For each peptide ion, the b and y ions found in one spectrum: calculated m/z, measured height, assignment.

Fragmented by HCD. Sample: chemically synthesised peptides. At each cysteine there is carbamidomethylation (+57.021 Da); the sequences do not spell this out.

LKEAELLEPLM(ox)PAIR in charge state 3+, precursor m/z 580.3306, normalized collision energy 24
(175.119,20) y1+
(228.650,50) y4++
(242.186,30) b2+
(302.168,50) y5++
(342.700,20) b6++
(358.710,20) y6++
(371.229,10) b3+
(399.242,50) b7++
(407.236,999) y7++
(442.266,10) b4+
(456.293,500) y4+
(463.763,90) b8++
(471.758,50) y8++
(512.290,80) b9++
(528.299,10) y9++
(568.832,30) b10++
(571.309,60) b5+
(603.328,230) y5+
(642.349,50) b11++
(684.393,250) b6+
(716.412,50) y6+
(797.477,220) b7+
(813.465,569) y7+
(926.519,320) b8+
(942.508,80) y8+
(1136.656,40) b10+
(1283.692,10) b11+

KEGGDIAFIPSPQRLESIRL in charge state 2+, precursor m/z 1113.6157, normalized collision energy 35
(258.145,42) b2+
(288.203,84) y2+
(315.166,56) b3+
(372.188,14) b4+
(401.287,28) y3+
(487.215,253) b5+
(488.319,281) y4+
(600.299,113) b6+
(617.362,42) y5+
(648.375,127) y11++
(671.336,183) b7+
(704.917,42) y12++
(730.446,42) y6+
(778.451,56) y13++
(813.970,506) y14++
(818.404,225) b8+
(870.512,999) y15++
(913.476,28) b17++
(928.025,28) y16++
(931.488,239) b9+
(956.536,28) y17++
(985.047,352) y18++
(1048.068,183) b19++
(1049.568,98) y19++
(1295.743,98) y11+

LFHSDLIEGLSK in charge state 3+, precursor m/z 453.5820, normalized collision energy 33
(147.113,230) y1+
(234.145,809) y2+
(261.160,30) b2+
(300.642,90) b5++
(323.692,20) y6++
(347.229,110) y3+
(398.219,170) b3+
(404.250,579) y4+
(485.251,50) b4+
(533.293,999) y5+
(549.793,30) y10++
(600.278,739) b5+
(623.327,20) y11++
(646.377,190) y6+
(713.362,769) b6+
(759.461,10) y7+
(826.446,60) b7+
(961.520,30) y9+

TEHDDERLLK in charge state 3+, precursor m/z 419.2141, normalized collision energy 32
(147.113,470) y1+
(187.144,40) y3++
(231.098,210) b2+
(260.197,130) y2+
(265.195,60) y4++
(329.716,789) y5++
(364.130,60) b6++
(368.156,60) b3+
(373.281,40) y3+
(387.229,50) y6++
(442.181,370) b7++
(444.743,190) y7++
(483.183,80) b4+
(498.723,170) b8++
(513.272,999) y8++
(529.382,60) y4+
(555.265,50) b9++
(577.794,80) y9++
(598.210,230) b5+
(658.425,240) y5+
(773.452,220) y6+
(883.354,20) b7+
(888.479,490) y7+
(996.438,40) b8+